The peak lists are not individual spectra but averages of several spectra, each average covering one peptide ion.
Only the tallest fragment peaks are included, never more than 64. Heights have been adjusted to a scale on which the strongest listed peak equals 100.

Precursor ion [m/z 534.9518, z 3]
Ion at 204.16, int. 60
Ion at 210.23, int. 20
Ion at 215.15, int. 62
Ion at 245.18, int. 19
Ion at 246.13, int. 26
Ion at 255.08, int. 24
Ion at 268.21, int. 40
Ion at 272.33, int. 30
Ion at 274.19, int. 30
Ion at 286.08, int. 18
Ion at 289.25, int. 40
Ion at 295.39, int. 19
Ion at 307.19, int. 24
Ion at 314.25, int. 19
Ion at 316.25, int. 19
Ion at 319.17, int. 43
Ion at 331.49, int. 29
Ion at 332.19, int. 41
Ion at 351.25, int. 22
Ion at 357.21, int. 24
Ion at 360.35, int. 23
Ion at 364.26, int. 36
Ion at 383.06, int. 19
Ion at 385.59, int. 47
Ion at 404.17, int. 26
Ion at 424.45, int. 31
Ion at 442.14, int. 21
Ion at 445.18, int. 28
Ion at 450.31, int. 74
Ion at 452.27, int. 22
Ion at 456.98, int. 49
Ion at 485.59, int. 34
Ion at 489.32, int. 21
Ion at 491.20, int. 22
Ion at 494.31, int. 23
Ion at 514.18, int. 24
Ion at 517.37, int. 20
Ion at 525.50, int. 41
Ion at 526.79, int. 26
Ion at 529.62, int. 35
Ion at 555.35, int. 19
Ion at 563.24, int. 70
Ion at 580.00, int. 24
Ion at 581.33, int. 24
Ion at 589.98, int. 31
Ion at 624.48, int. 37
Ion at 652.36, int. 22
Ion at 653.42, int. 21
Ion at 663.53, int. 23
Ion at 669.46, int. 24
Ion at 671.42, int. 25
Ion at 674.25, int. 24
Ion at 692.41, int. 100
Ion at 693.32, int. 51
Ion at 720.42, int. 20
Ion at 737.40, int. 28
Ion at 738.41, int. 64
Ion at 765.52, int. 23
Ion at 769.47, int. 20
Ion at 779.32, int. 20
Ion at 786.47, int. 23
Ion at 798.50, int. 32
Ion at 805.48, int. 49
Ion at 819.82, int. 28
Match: LTAVVANELEIMDGK
Estimated confidence: very strong, 99%
Not ruled out: n/a
Mods: none | Intensity explained: 31% | From protein: Phosphoserine phosphatase (serB, P0AGB0) | Protein positions: 220-234 | Order not fixed by the main ion series: L1-T2, A3-A6, G14-K15
Fragment assignments:
y2: 204.16
y3: 319.17
y4: 450.31
y5: 563.24
y6: 692.41
y7: 805.48
b2: 215.15
b6: 555.35
b7: 669.46
b8: 798.50
b3-H2O: 268.21
y6 13C: 693.32

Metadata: organism=Escherichia coli. Ions fragmented via HCD. Fragments were measured at unit resolution, so match them within 0.5 m/z.